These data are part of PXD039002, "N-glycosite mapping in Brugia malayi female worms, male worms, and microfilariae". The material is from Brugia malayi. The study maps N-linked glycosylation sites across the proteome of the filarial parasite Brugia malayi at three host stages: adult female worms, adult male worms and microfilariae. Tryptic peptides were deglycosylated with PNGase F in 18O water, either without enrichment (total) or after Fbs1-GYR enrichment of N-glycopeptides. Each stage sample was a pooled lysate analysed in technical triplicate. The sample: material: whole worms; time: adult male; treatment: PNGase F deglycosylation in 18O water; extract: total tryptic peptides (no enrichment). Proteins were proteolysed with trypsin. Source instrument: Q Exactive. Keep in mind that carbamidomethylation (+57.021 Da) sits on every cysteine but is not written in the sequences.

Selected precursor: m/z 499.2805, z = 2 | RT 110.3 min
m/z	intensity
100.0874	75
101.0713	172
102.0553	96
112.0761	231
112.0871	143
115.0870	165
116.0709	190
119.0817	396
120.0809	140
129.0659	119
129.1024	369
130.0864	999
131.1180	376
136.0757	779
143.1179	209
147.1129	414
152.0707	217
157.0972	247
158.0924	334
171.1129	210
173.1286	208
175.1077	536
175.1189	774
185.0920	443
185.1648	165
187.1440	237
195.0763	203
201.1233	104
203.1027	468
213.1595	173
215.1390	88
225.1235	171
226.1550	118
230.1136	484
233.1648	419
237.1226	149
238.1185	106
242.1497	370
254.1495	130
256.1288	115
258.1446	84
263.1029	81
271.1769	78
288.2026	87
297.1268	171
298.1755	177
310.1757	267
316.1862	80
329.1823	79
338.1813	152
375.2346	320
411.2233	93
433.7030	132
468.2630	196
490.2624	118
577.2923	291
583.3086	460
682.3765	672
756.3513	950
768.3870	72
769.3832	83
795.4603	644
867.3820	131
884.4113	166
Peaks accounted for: 147.1129 (y(1)), 310.1757 (y(2)), 411.2233 (y(3)), 583.3086 (y(5)), 682.3765 (y(6)), 795.4603 (y(7)), 203.1027 (b(2)), 316.1862 (b(3)), 129.1024 (y(1)-18), 130.0864 (y(1)-17), 185.0920 (b(2)-18), 298.1755 (b(3)-18), 175.1077 (a(2)), 136.0757 (imm(Y))
Candidate: TTIVATTYK
Reliability: 0.99
Runners-up: nothing close
Molecular formula: C45H76N10O15 | Calculated mass: 996.5492 Da | Mass error: -2.7 ppm | Bond coverage: 6 of 8 | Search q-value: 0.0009 | Protein: proteasome endopeptidase complex (Bma-pbs-2, A0A1P6BL19) | Position in protein: 43-51 | Species: Brugia malayi | Measured neutral mass: 996.546 Da